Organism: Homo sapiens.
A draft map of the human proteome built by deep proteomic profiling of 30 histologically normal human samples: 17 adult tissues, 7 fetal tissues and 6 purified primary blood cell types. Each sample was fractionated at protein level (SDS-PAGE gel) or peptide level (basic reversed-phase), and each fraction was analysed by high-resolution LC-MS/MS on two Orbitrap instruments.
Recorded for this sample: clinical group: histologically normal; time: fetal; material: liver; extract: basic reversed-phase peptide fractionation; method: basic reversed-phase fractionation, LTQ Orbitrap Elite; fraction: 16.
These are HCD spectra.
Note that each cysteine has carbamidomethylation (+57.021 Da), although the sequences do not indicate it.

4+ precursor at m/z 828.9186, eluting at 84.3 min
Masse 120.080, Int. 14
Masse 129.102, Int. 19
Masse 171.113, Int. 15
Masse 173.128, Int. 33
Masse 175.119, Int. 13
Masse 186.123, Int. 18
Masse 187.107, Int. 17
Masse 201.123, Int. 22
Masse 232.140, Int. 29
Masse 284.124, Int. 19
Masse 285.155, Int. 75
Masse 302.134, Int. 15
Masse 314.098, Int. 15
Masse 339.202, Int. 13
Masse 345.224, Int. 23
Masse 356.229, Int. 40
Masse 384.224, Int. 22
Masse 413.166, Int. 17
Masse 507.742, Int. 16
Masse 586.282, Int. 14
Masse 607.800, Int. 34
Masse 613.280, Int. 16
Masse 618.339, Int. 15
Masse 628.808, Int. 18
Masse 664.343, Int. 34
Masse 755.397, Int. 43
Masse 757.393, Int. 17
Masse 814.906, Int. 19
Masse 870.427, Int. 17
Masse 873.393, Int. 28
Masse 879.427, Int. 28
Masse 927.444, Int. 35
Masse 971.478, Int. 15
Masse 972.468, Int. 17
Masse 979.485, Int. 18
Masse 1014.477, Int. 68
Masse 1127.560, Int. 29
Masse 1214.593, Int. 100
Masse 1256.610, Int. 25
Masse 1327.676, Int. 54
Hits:
- LGNVTADKDGVADVSIEDSVISLSGDHCIIGR (0.99)
Modifications: only the fixed ones; Elemental formula: C138H230N40O52S; Explained intensity: 84%; Protein match: Superoxide dismutase [Cu-Zn] (SOD1, P00441); Residues: 85-116; Species: Homo sapiens
Assigned peaks:
171.113	b2
173.128	int. VT-CO
175.119	y1
187.107	int. VS
201.123	int. VT
232.140	y2
284.124	int. DVS-H2O
285.155	b3
302.134	int. DVS
345.224	y3
356.229	a4
384.224	b4
507.742	y9²⁺
607.800	y11²⁺
618.339	y5
628.808	b13²⁺
664.343	y12²⁺
755.397	y6
757.393	y14²⁺
814.906	y15²⁺
870.427	y7
879.427	y16²⁺
927.444	y8
971.478	b10
979.485	y18²⁺
1014.477	y9
1127.560	y10
1214.593	y11
1256.610	b13
1327.676	y12